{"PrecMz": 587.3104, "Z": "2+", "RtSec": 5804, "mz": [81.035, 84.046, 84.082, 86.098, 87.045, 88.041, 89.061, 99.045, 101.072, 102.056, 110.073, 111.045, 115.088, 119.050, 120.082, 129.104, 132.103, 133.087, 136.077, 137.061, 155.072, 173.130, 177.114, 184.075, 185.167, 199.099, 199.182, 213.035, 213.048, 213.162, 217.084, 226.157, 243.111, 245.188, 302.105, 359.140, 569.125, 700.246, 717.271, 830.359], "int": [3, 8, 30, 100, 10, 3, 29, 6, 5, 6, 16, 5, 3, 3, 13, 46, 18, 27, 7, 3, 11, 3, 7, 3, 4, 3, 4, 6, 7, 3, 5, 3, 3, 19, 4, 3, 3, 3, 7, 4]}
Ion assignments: 84.046 [imm E-18], 86.098 [imm L/I], 101.072 [imm Q], 102.056 [imm E], 132.103 [y(1)], 217.084 [b(2)], 245.188 [y(2)], 700.246 [b(6)-17], 717.271 [b(6)], 830.359 [b(7)]
Interpretation: SEENQELVIL
P(correct): 99%
PTMs: none
Formula: C50H84N12O20
Calculated monoisotopic mass: 1172.5925 Da
Matched intensity: 39%
Bond coverage: 5 of 9
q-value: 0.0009
Source protein: Centromere protein F (CENPF, P49454)
Precursor neutral mass: 1172.606 Da
Order not fixed by the main ion series: S1-E2, E3-E6

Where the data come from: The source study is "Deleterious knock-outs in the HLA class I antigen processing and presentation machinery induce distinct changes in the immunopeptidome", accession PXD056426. The biological source of the sample is Homo sapiens. The sample: strain: HAP1; material: cultured cells; extract: HLA class I immunopeptides (W6/32 immunoprecipitation). The experiment did not involve protease digestion of the sample. Run on Q Exactive HF, fragmented with HCD.